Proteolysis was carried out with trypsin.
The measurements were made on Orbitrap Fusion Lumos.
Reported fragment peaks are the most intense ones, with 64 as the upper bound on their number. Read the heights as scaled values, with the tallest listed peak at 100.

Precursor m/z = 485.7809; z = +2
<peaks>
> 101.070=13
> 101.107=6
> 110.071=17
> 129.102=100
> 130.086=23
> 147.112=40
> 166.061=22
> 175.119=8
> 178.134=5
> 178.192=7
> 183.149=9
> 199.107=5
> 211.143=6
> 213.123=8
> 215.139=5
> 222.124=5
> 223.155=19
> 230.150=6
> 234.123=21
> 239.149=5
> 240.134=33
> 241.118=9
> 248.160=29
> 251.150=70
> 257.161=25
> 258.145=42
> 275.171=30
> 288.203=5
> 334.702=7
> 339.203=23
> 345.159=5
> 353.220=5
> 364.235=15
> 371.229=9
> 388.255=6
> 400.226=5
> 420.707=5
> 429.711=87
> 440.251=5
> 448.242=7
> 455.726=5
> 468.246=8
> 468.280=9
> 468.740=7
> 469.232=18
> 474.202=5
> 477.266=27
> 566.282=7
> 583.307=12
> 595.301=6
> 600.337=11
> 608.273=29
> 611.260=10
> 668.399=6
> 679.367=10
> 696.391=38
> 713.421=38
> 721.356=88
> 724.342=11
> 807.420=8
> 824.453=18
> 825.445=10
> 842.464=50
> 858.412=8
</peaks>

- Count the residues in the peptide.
  8 residues in total.

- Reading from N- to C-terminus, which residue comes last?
  Lysine, symbol K.

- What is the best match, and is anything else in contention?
  KDPEIIQK
Chance of being right: 0.98
Also possible: none

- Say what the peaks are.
  147.112: y1 | 275.171: y2 | 388.255: y3 | 842.464: y7 | 583.307: b5 | 696.391: b6 | 824.453: b7 | 129.102: y1-H2O | 130.086: y1-NH3 | 257.161: y2-H2O | 258.145: y2-NH3 | 371.229: y3-NH3 | 825.445: y7-NH3 | 566.282: b5-NH3 | 679.367: b6-NH3 | 807.420: b7-NH3 | 101.107: a1 | 668.399: a6 | 477.266: precursor-NH3++ | 101.070: Imm-Q

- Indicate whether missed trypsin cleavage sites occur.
  1, C-terminal to K1.

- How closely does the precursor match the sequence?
  The calculated m/z comes out at 485.7820, for an error of -2.3 ppm.